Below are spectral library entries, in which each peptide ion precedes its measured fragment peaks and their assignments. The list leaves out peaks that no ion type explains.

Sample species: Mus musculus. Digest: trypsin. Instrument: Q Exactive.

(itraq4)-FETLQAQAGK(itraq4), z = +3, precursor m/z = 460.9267
101.071 / 2593 Imm-Q
120.081 / 886 Imm-F
129.066 / 719 int. AG
145.108 / 4303 whole tag
200.103 / 1242 int. QA
264.183 / 848 a1
291.215 / 5477 y1
292.178 / 2349 b1
348.236 / 9999 y2
393.226 / 642 a2
402.245 / 808 y3-NH3
419.273 / 9385 y3
421.220 / 2689 b2
494.274 / 714 a3
504.257 / 7998 b3-H2O
522.268 / 9153 b3
529.322 / 583 y4-H2O
530.305 / 4399 y4-NH3
547.334 / 1030 y4
607.357 / 1350 a4
617.341 / 2020 b4-H2O
618.374 / 1387 y5
635.352 / 3367 b4
763.411 / 2643 b5
Match probability: 99%

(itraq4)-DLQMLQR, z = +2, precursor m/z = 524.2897
101.071 / 359 Imm-Q
112.087 / 499 Imm-R-NH3
145.108 / 311 whole tag
157.108 / 315 y1-H2O
158.092 / 1326 y1-NH3
175.119 / 9999 y1
260.136 / 2126 b1
286.151 / 755 y2-NH3
303.178 / 328 y2
345.226 / 271 a2
373.190 / 295 int. LQM
373.220 / 530 b2
399.235 / 330 y3-NH3
416.262 / 557 y3
473.285 / 382 a3
501.279 / 2361 b3
515.778 / 317 prec-NH3²⁺
547.302 / 1106 y4
604.325 / 321 a4
632.320 / 1479 b4
658.334 / 389 y5-NH3
675.361 / 1144 y5
745.404 / 442 b5
788.445 / 2789 y6
Match probability: 99%